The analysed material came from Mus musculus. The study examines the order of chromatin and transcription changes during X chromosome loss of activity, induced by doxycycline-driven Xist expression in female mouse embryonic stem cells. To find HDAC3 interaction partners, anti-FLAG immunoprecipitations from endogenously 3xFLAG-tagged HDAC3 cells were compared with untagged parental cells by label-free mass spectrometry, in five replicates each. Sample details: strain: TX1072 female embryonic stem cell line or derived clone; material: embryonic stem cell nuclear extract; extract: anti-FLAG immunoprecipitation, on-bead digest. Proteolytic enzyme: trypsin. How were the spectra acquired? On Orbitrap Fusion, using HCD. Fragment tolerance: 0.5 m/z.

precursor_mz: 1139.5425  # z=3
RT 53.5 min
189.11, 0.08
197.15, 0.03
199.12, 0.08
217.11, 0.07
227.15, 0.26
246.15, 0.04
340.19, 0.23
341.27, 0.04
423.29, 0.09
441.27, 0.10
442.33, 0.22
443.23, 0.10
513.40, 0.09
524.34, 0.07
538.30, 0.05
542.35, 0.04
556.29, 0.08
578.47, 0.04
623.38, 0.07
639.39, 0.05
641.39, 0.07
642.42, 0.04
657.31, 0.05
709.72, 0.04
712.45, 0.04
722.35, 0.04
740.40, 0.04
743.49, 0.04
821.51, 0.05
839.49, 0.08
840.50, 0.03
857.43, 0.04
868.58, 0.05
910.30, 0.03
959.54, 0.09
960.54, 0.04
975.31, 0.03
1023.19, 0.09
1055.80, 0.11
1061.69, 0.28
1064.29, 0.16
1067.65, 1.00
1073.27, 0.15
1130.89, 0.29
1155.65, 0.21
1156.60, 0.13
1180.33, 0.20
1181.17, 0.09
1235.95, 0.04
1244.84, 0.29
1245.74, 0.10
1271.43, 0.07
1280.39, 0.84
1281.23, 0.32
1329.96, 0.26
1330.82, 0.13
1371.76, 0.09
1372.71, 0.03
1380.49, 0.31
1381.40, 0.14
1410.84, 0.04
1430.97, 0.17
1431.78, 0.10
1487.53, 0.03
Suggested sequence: SEPELTTVAEVDESN[Deamidated]GEEKSEPVSETEAPVVK
Confidence: 0.50
Other possibilities: SEPELTTVAEVDESNGEEKSEPVSETEAPVVK via the M+1 peak, probability 0.35; something unlisted, probability 0.15
The 1 Da shift has two readings: isotope or deamidation.
Taxon: Mus musculus
Identified fragments under the best match: a2 189.11, b2-H2O 199.12, b2 217.11, y2 246.15, y4 442.33, y5 513.40, b5-H2O 538.30, b5 556.29, y11²⁺ 578.47, b6-H2O 639.39, b6 657.31, b7-H2O 740.40, y7 743.49, b16-H2O²⁺ 821.51, b8-H2O 839.49, b8-H2O iso1 840.50, b8 857.43, y9 959.54, y9 iso1 960.54, y21²⁺ 1130.89, y11 1155.65, b22²⁺ or y22²⁺ 1180.33, y24²⁺ 1280.39, y25²⁺ 1329.96, y13 1371.76, y26²⁺ 1380.49, y27²⁺ 1430.97